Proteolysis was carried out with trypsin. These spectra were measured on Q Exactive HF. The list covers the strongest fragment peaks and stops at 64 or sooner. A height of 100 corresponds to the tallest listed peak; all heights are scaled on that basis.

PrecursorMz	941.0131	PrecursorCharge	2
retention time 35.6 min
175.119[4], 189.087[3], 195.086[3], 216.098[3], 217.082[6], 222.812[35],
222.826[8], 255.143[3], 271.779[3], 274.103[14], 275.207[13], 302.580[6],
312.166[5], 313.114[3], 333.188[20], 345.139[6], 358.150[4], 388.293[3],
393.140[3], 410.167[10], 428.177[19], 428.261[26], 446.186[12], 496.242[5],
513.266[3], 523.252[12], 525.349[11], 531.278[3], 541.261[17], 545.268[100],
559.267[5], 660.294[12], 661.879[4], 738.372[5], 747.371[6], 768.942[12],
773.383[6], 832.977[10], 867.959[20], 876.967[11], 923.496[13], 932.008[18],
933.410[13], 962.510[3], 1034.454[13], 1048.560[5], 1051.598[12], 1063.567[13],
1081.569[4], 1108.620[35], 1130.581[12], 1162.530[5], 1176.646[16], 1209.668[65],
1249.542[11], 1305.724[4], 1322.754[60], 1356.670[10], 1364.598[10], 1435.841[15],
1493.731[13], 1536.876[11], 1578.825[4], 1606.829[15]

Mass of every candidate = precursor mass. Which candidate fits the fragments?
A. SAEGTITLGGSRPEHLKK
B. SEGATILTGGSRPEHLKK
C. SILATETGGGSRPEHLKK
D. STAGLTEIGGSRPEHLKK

B, which is SEGATILTGGSRPEHLKK. Matched b and y fragment ions: 19 for A, 23 for B, 11 for C and 13 for D.

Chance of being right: 99%
Fragment ions: 189.087 = a2, 216.098 = TGG internal, 217.082 = b2, 274.103 = b3, 275.207 = y2, 345.139 = b4, 388.293 = y3, 428.177 = b5-18, 446.186 = b5, 525.349 = y4, 531.278 = a6, 541.261 = b6-18, 559.267 = b6, 661.879 = y12^2, 738.372 = b15-18^2, 747.371 = b15^2, 768.942 = y14^2, 832.977 = y16^2, 867.959 = b17^2, 932.008 = precursor-18^2, 1051.598 = y9, 1108.620 = y10, 1130.581 = b12, 1209.668 = y11, 1305.724 = y12-17, 1322.754 = y12, 1356.670 = b14, 1435.841 = y13, 1493.731 = b15, 1536.876 = y14, 1578.825 = a16, 1606.829 = b16